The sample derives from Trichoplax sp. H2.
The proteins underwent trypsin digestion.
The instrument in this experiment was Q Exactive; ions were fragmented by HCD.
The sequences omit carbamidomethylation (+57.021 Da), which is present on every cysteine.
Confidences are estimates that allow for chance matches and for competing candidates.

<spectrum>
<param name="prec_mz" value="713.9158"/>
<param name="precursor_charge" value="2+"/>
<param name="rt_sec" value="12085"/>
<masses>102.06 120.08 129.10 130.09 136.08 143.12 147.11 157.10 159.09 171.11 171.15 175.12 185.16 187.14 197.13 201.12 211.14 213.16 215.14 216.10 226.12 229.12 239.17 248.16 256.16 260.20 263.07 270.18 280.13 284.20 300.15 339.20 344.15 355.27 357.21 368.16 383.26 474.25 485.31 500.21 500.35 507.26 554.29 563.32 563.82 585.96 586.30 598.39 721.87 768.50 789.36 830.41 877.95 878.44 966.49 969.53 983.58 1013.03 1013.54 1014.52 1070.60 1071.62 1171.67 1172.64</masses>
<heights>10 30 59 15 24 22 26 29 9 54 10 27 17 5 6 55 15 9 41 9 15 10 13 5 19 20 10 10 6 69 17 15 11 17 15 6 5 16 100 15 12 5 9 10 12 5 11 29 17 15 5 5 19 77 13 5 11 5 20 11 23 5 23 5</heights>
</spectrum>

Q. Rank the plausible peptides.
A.
  GVVTSNTGILPQLK: 0.99

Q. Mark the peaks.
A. a2 129.10 | y1-NH3 130.09 | y1 147.11 | b2 157.10 | b3 256.16 | y2 260.20 | internal GIL 284.20 | b4-H2O 339.20 | b4 357.21 | y4 485.31 | y5 598.39 | y7 768.50 | y11 1171.67

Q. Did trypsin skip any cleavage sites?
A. Zero missed sites.